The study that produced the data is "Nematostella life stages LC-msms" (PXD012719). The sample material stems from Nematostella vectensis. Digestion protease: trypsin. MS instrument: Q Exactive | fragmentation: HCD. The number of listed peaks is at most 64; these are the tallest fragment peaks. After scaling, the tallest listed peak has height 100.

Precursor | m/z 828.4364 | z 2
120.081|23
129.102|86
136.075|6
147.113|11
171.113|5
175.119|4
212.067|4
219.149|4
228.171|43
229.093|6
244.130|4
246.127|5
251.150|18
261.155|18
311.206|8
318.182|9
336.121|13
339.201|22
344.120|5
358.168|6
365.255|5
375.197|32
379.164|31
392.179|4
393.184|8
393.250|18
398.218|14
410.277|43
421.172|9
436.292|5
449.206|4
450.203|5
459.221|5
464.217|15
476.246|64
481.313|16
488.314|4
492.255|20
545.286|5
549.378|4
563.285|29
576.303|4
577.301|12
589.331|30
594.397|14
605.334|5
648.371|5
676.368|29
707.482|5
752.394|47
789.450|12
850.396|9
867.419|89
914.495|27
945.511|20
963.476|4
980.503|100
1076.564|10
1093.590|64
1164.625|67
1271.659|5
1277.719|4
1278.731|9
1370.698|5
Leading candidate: VKC[Trioxidation]LALLDYLTNNK
Estimated confidence: 0.90
Competing matches: none
Modifications: trioxidation on C3
Error: -1.1 ppm
Residues whose order the peaks leave open: V1-K2
Assigned peaks: 129.102 [y1-H2O], 136.075 [Y immonium], 147.113 [y1], 228.171 [b2], 229.093 [NN internal], 244.130 [y2-NH3], 261.155 [y2], 336.121 [C[Trioxidation]LA internal], 358.168 [y3-NH3], 375.197 [y3], 379.164 [b3], 392.179 [LDY internal], 449.206 [C[Trioxidation]LAL internal], 459.221 [y4-NH3], 464.217 [KC[Trioxidation]LA internal], 476.246 [y4], 563.285 [b5], 589.331 [y5], 648.371 [a6], 676.368 [b6], 752.394 [y6], 789.450 [b7], 850.396 [y7-NH3], 867.419 [y7], 963.476 [y8-NH3], 980.503 [y8], 1076.564 [y9-NH3], 1093.590 [y9], 1164.625 [y10], 1277.719 [y11]